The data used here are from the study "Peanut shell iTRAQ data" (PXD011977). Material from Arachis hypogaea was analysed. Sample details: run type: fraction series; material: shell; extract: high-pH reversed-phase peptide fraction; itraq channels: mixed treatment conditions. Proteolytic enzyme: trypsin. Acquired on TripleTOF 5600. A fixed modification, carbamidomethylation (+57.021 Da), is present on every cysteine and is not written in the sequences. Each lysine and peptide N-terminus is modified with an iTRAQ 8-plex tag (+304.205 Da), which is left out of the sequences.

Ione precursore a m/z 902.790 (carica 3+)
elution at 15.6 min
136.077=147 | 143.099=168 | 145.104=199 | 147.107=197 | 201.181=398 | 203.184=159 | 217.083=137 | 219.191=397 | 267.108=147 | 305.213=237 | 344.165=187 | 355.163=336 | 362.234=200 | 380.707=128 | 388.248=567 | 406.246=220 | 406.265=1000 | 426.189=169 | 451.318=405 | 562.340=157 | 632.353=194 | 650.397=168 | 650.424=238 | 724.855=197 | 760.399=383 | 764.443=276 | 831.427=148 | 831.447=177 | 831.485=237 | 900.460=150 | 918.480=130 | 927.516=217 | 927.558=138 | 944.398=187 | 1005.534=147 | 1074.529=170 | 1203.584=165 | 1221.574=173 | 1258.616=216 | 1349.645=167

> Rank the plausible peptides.
TPEQASSSEQVAEMYNAQK (0.99)

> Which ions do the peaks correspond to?
406.27 b1
451.32 y1
760.40 b4
355.16 internal-PEQ
764.44 y4
650.42 y3
305.21 tag ion
927.52 y5
1258.62 y8
632.35 b3
831.45 b5
1221.57 b9
1074.53 b8-H2O
1349.65 b10
1203.58 b9-H2O
562.34 y2-NH3
900.46 b6-H2O
136.08 imm(Y)
1005.53 b7
217.08 internal-SE
918.48 b6